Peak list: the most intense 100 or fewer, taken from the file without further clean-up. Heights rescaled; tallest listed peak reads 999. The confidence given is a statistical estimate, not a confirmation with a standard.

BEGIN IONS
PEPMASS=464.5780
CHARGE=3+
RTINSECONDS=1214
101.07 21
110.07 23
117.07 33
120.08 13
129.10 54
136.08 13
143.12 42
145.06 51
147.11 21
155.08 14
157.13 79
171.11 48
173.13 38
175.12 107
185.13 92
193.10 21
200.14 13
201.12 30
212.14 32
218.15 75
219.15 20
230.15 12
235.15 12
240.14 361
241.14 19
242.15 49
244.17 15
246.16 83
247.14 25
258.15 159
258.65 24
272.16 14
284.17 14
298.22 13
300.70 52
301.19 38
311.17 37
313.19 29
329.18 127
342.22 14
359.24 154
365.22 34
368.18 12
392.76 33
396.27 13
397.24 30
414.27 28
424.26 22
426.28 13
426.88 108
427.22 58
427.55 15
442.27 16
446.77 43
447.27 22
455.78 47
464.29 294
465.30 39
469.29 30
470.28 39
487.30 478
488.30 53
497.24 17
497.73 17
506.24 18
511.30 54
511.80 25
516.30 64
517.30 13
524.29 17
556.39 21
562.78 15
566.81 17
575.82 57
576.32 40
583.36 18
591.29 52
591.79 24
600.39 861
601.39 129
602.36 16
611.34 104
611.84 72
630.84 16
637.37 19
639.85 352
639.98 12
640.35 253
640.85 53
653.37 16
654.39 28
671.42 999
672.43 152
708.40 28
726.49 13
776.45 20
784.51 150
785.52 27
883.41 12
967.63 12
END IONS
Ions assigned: 426.88 [y11^3] | 175.12 [y1] | 516.30 [y4] | 427.22 [y11^3 M+1] | 591.29 [y10^2] | 591.79 [y10^2 M+1] | 258.65 [y4^2] | 110.07 [imm(H)] | 101.07 [imm(Q)] | 506.24 [y8^2] | 497.73 [y8-NH3^2] | 497.24 [y8-H2O^2] | 653.37 [y5] | 427.55 [y11^3 M+2] | 562.78 [y9^2] | 517.30 [y4 M+1] | 883.41 [y7]
Best match: LPGIQDDHPLMR (high)
Modifications: none
Molecular formula: C60H98N18O18S
Precursor error: +6.8 ppm
Bonds covered: 8 of 11
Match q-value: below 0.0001
Source protein: Parallel beta-helix repeat (Two copies) (DEACI_0713, A0A8S0WLL6)
Residues: 413-424
Protein's organism: Acididesulfobacillus acetoxydans
Observed mass: 1390.712 Da
Likely also present: GSLALQIAR, charge 2, m/z 464.78; its peaks: 145.06 [b2] | 246.16 [y2] | 258.15 [b3] | 329.18 [b4] | 359.24 [y3] | 442.27 [b5] | 487.30 [y4] | 600.39 [y5] | 671.42 [y6] | 784.51 [y7]

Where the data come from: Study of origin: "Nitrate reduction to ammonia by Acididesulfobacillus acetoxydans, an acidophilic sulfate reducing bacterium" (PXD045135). The specimen is from Acididesulfobacillus acetoxydans. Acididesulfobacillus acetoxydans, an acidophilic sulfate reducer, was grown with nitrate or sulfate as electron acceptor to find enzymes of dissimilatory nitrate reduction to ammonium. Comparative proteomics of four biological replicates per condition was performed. The sample: strain: DSM 29876; material: cells; medium: anoxic basal medium with glycerol and yeast extract; time: mid-exponential phase; treatment: nitrate as electron acceptor (20 mM nitrate). enzyme=trypsin. Mass spectrometer Orbitrap Exploris 480, fragmentation HCD.